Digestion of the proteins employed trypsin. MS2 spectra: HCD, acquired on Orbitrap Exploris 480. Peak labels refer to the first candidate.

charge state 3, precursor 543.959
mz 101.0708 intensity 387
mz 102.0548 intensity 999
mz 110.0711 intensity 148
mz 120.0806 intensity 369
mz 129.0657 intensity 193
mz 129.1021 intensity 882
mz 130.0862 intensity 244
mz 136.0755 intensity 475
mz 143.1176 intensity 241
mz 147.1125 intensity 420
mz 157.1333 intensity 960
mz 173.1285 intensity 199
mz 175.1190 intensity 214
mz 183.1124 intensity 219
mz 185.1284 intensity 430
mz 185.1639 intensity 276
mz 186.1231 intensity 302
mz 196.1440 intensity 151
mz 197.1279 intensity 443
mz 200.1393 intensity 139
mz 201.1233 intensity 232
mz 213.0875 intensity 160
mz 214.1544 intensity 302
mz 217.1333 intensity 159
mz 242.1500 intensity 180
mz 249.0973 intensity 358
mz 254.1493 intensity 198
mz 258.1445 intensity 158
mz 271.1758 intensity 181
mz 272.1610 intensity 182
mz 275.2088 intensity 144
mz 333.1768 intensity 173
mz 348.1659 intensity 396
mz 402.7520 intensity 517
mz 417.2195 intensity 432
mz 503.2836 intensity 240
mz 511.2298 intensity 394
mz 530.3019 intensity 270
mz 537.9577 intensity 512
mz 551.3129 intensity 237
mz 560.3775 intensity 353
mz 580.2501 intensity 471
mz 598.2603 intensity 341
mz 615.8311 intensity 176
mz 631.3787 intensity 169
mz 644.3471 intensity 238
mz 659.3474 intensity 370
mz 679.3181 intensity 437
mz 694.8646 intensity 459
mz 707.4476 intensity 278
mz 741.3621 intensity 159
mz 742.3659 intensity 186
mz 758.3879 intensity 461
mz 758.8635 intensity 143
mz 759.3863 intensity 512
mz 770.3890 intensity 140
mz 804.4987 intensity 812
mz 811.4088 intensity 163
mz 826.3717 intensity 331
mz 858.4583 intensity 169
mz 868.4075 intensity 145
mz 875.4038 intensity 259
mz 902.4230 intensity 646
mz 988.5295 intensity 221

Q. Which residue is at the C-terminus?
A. K (lysine).

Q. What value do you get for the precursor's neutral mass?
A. 1628.855 Da, found by subtracting 1.00728 from the m/z and multiplying the difference by 3.

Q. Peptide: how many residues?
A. Peptide length = 15 residues.

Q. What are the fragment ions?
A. y1 at 147.1125 | y3 at 333.1768 | y5 at 503.2836 | y6 at 631.3787 | y9 at 988.5295 | y10^2 at 551.3129 | y11^2 at 615.8311 | y12^2 at 659.3474 | y13^2 at 694.8646 | b2 at 242.1500 | y1-18 at 129.1021 | y1-17 at 130.0862 | y2-18 at 258.1445 | b8-18 at 868.4075 | a1 at 101.0708 | a2 at 214.1544 | precursor-18^3 at 537.9577 | immonium E at 102.0548

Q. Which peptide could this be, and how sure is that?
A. QIASELDEIKGIGEK
Confidence: secure
Probable second peptide in the scan: ISALQQEVNNLQNR (3+, m/z 542.96): y1 at 175.1190 | b2 at 201.1233 | b3 at 272.1610 | y3 at 417.2195 | y4 at 530.3019 | y5 at 644.3471 | y6 at 758.3879